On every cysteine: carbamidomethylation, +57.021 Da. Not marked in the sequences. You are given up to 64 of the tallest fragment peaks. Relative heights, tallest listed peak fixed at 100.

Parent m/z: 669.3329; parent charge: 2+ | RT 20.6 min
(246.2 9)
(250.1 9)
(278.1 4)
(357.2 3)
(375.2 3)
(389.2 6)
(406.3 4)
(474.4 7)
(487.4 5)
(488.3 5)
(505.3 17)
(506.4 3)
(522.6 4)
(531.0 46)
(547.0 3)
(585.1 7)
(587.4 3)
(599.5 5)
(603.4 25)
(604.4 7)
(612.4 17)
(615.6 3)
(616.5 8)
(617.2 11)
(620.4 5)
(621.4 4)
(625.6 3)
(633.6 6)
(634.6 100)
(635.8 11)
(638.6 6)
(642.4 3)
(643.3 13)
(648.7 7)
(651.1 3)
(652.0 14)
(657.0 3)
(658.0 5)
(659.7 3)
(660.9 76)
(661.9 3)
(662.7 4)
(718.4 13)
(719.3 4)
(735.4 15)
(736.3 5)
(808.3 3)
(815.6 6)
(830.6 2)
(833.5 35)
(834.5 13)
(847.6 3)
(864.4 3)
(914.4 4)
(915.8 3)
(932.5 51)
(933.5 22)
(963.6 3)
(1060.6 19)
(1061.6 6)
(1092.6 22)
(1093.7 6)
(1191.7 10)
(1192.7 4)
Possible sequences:
* NYKVDDEVEVK, probability 99%
Modified residues: none | Calculated monoisotopic mass: 1336.6511 Da | Precursor mass error: +0.1 ppm | Bonds covered: 10 of 10 | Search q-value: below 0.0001 | Neutral mass: 1336.651 Da | Order not shown by the fragments: none
Ion assignments:
(246.2 9) <y2>
(250.1 9) <a2>
(278.1 4) <b2>
(357.2 3) <y3-H2O>
(375.2 3) <y3>
(389.2 6) <b3-NH3>
(406.3 4) <b3>
(474.4 7) <y4>
(487.4 5) <b4-H2O>
(488.3 5) <b4-NH3>
(505.3 17) <b4>
(506.4 3) <b4 13C>
(522.6 4) <n/a>
(531.0 46) <y9(2+)>
(547.0 3) <n/a>
(585.1 7) <n/a>
(587.4 3) <n/a>
(599.5 5) <n/a>
(603.4 25) <y5>
(604.4 7) <y5 13C>
(612.4 17) <y10(2+)>
(615.6 3) <n/a>
(616.5 8) <n/a>
(617.2 11) <n/a>
(620.4 5) <b5>
(621.4 4) <n/a>
(625.6 3) <n/a>
(633.6 6) <n/a>
(634.6 100) <n/a>
(635.8 11) <n/a>
(638.6 6) <n/a>
(642.4 3) <n/a>
(643.3 13) <n/a>
(648.7 7) <n/a>
(651.1 3) <n/a>
(652.0 14) <n/a>
(657.0 3) <n/a>
(658.0 5) <n/a>
(659.7 3) <n/a>
(660.9 76) <n/a>
(661.9 3) <n/a>
(662.7 4) <n/a>
(718.4 13) <y6>
(719.3 4) <y6 13C>
(735.4 15) <b6>
(736.3 5) <b6 13C>
(808.3 3) <n/a>
(815.6 6) <n/a>
(830.6 2) <n/a>
(833.5 35) <y7>
(834.5 13) <y7 13C>
(847.6 3) <n/a>
(864.4 3) <b7>
(914.4 4) <y8-H2O>
(915.8 3) <n/a>
(932.5 51) <y8>
(933.5 22) <y8 13C>
(963.6 3) <b8>
(1060.6 19) <y9>
(1061.6 6) <y9 13C>
(1092.6 22) <b9>
(1093.7 6) <b9 13C>
(1191.7 10) <b10>
(1192.7 4) <b10 13C>

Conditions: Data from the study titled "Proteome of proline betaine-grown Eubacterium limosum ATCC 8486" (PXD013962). Sampled organism(s): Eubacterium limosum. Cleavage enzyme: trypsin. The measurements were made on Orbitrap Fusion. Low-resolution MS/MS; allow 0.5 m/z on fragment masses.